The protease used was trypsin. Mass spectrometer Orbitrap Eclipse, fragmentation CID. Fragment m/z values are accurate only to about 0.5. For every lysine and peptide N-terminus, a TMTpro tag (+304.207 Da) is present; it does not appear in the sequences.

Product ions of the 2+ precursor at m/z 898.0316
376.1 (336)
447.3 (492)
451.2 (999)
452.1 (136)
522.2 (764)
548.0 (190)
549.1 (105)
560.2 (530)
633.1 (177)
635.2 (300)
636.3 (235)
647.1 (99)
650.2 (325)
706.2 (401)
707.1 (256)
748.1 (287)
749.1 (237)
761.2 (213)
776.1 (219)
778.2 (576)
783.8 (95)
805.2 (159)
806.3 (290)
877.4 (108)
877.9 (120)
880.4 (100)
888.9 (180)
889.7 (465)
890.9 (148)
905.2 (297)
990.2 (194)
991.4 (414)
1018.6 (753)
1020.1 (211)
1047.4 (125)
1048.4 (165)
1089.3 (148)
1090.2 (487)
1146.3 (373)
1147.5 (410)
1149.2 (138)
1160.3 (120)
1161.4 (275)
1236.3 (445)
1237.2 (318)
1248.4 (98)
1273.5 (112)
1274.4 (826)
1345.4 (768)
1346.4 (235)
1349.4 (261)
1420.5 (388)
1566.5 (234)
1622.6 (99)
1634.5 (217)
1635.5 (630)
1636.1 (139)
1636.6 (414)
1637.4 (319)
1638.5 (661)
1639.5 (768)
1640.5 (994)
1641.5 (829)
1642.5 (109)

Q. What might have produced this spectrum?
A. NETVGNAVALAK
Confidence: very strong, 99%

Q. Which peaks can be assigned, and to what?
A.
y1 451.2
y1 iso1 452.1
y2 522.2
b2 548.0
y3 635.2
y4 706.2
b4 748.1
b5 805.2
parent-H2O++ 888.9
parent-NH3++ 889.7
b7 or y7 990.2
y8 1047.4
b8 1089.3
y9 1146.3
b9 1160.3
b10 1273.5

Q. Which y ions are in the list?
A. y1, y2, y3, y4, y8 and y9.